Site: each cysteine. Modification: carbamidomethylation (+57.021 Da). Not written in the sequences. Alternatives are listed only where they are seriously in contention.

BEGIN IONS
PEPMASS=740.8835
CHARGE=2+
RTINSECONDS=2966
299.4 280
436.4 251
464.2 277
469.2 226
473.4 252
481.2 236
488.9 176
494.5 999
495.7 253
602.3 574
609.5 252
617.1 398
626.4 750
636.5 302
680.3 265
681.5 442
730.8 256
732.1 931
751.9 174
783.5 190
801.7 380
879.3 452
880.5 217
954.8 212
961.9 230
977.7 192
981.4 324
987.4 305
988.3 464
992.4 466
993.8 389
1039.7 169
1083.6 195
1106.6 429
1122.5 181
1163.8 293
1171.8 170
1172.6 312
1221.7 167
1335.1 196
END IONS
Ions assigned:
m/z 494.5: y4
m/z 732.1: precursor-H2O^2+
m/z 602.3: b5
m/z 992.4: y9
m/z 879.3: y8
m/z 801.7: b7
m/z 987.4: b9
m/z 680.3: y6
m/z 609.5: y5
m/z 880.5: y8 isotope
m/z 1083.6: b10-NH3
m/z 783.5: b7-H2O
m/z 1171.8: b11
Suggested sequence: TEEELKAADIAYK (99%)
PTMs: none; Formula: C65H105N15O24; Monoisotopic mass: 1479.7457 Da; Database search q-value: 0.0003; Observed mass: 1479.752 Da; Residues the ladder does not order: T1-E4, K6-A7, I10-A11, Y12-K13

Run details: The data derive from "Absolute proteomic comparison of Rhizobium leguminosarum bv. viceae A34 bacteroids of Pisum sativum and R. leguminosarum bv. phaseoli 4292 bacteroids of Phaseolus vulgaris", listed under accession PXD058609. The digestion used trypsin. Acquisition details: instrument LTQ Orbitrap, fragmentation CID. The fragment scans are low resolution (about ±0.5 m/z).